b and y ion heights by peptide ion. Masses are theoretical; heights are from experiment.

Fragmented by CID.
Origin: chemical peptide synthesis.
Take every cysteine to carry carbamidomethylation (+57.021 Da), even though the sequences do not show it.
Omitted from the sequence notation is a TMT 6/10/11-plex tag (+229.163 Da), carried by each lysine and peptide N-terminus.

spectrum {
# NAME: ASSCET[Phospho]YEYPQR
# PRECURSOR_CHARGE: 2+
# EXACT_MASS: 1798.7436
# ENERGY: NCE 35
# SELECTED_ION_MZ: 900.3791
Ion m/z	rel_int	Ion
301.207	5	b1+
388.239	2	b2+
400.230	30	y3+
475.271	2	b3+
563.294	83	y4+
583.232	1	y8++
635.302	6	b4+
663.247	2	y9++
692.336	16	y5+
706.763	1	y10++
750.279	2	y11++
764.345	11	b5+
855.400	100	y6+
945.359	1	b6+
1036.414	3	y7+
1108.422	3	b7+
1165.456	1	y8+
1237.465	36	b8+
1325.487	1	y9+
1400.528	33	b9+
1412.519	1	y10+
1499.551	4	y11+
1625.639	4	b11+
}

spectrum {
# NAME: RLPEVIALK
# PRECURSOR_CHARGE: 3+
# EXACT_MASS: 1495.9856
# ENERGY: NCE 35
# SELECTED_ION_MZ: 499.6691
Ion m/z	rel_int	Ion
193.639	6	b1++
245.184	2	y2++
250.181	2	b2++
298.708	3	b3++
337.244	1	y4++
363.229	85	b4++
376.276	64	y1+
386.271	5	b1+
412.763	49	b5++
469.305	97	b6++
489.360	73	y2+
504.824	21	b7++
560.397	100	y3+
561.366	54	b8++
673.481	35	y4+
725.451	9	b4+
772.549	19	y5+
824.519	22	b5+
937.603	5	b6+
998.645	4	y7+
1008.640	6	b7+
1121.724	3	b8+
}

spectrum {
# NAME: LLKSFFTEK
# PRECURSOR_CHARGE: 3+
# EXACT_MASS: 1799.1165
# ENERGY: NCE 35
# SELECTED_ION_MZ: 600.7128
Ion m/z	rel_int	Ion
343.254	30	b1+
376.276	41	y1+
377.221	7	y4++
407.302	30	b3++
450.818	41	b4++
456.338	19	b2+
505.318	22	y2+
524.352	67	b5++
606.366	26	y3+
648.410	15	b7++
672.900	52	y7++
712.931	48	b8++
729.442	100	y8++
753.434	52	y4+
813.596	44	b3+
900.503	22	y5+
987.535	22	y6+
}

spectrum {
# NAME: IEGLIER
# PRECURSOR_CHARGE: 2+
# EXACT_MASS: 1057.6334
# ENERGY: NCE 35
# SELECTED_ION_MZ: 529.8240
Ion m/z	rel_int	Ion
175.119	43	y1+
304.162	3	y2+
343.254	22	b1+
417.246	4	y3+
472.297	53	b2+
587.351	59	y5+
642.402	76	b4+
716.394	42	y6+
755.486	76	b5+
884.529	100	b6+
}